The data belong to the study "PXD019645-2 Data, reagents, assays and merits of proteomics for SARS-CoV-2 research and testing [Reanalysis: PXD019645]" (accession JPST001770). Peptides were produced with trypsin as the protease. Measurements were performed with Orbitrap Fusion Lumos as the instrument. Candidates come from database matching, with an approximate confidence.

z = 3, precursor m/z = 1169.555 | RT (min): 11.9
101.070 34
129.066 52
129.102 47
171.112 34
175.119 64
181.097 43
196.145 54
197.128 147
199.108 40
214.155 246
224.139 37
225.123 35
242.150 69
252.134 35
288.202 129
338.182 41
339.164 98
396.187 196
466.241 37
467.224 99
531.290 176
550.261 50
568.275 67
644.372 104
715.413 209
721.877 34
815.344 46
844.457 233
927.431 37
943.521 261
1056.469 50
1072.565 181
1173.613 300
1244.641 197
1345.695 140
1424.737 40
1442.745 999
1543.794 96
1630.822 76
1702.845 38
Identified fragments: 175.119 (y1 +R); 288.202 (y2 +L); 531.290 (y5 +GGE); 644.372 (y6 +L); 715.413 (y7 +A); 844.457 (y8 +E); 943.521 (y9 +V); 1072.565 (y10 +E); 1173.613 (y11 +T); 1244.641 (y12 +A); 1345.695 (y13 +T); 1442.745 (y14 +P); 721.877 (y14^2+); 1543.794 (y15 +T); 1630.822 (y16 +S); 242.150 (b2 +QI); 1424.737 (y14-18); 224.139 (b2-18); 225.123 (b2-17); 338.182 (b3-18); 339.164 (b3-17); 396.187 (b4-17); 466.241 (b5-18); 467.224 (b5-17); 568.275 (b6-17); 815.344 (b8-17); 927.431 (b9-18); 1056.469 (b10-18); 101.070 (a1); 214.155 (a2); 129.066 (internal-GA); 171.112 (internal-LG); 181.097 (internal-TP-18); 199.108 (internal-TP)
Peptide candidates:
- QINGATC(+57.02)SIEEEKESEASTPTATEVEALGGELR (confidence 0.90)
Modified residues: carbamidomethylation on C7 | Molecular formula: C143H236N40O60S | Monoisotopic mass: 3505.6366 Da | Share of listed intensity explained: 92% | Backbone bonds with an ion: 15 of 32 | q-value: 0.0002 | Observed mass: 3505.643 Da | Order not shown by the fragments: Q1-I2, N3-A17, G29-E31